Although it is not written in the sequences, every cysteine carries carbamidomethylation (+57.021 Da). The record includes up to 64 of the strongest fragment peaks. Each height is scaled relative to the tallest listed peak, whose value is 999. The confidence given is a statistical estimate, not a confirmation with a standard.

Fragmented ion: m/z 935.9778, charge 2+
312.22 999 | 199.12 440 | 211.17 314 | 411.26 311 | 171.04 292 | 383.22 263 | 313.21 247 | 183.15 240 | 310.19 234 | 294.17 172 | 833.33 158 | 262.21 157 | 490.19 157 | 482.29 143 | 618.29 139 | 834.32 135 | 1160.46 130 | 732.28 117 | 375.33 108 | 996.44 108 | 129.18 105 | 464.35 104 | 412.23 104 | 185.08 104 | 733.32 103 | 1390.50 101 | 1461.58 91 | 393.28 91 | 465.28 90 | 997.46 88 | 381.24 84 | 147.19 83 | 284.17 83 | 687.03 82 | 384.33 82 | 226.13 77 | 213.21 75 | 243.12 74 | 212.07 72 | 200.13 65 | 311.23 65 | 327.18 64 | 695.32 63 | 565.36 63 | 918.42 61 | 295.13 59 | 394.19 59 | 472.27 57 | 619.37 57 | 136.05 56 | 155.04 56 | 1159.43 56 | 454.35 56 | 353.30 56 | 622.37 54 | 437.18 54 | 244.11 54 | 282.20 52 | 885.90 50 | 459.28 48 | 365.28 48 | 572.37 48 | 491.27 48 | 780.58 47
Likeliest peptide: TPLVATEYYTNKDLDK
Certainty: 99%
Mods: none
Calculated monoisotopic mass: 1869.9360 Da
Error: +2.7 ppm
Explained intensity: 58%
Bond coverage: 13 of 15
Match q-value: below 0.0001
Protein: Putative major capsid protein (SPN3US_0075, G5DEG8)
Observed mass: 1869.941 Da
Residues whose order the peaks leave open: T1-P2, T6-E7
Peak annotations:
312.22 999 <b3+> | 199.12 440 <b2+> | 211.17 314 <?> | 411.26 311 <b4+> | 171.04 292 <a2+> | 383.22 263 <a4+> | 313.21 247 <?> | 183.15 240 <?> | 310.19 234 <?> | 294.17 172 <b3-H2O+> | 833.33 158 <y7+> | 262.21 157 <y2+> | 490.19 157 <y4+> | 482.29 143 <b5+> | 618.29 139 <y5+> | 834.32 135 <?> | 1160.46 130 <?> | 732.28 117 <y6+> | 375.33 108 <y3+> | 996.44 108 <y8+> | 129.18 105 <y1-H2O+> | 464.35 104 <b5-H2O+> | 412.23 104 <b4+ M+1> | 185.08 104 <?> | 733.32 103 <?> | 1390.50 101 <?> | 1461.58 91 <?> | 393.28 91 <b4-H2O+> | 465.28 90 <?> | 997.46 88 <?> | 381.24 84 <?> | 147.19 83 <y1+> | 284.17 83 <a3+> | 687.03 82 <?> | 384.33 82 <?> | 226.13 77 <?> | 213.21 75 <?> | 243.12 74 <?> | 212.07 72 <?> | 200.13 65 <?> | 311.23 65 <?> | 327.18 64 <?> | 695.32 63 <?> | 565.36 63 <b6-H2O+> | 918.42 61 <?> | 295.13 59 <?> | 394.19 59 <?> | 472.27 57 <y4-H2O+> | 619.37 57 <y5+ M+1> | 136.05 56 <immonium Y> | 155.04 56 <?> | 1159.43 56 <y9+> | 454.35 56 <a5+> | 353.30 56 <?> | 622.37 54 <?> | 437.18 54 <?> | 244.11 54 <?> | 282.20 52 <?> | 885.90 50 <?> | 459.28 48 <?> | 365.28 48 <?> | 572.37 48 <?> | 491.27 48 <y4+ M+1> | 780.58 47 <y13++>

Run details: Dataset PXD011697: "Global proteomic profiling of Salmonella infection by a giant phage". Sampled organism(s): Salmonella phage SPN3US. Recorded for this sample: material: cells; medium: M9CA medium with glucose. Peptides were generated by digestion with trypsin. Instrument used: Orbitrap Fusion Lumos. The fragment scans are low resolution (about ±0.5 m/z).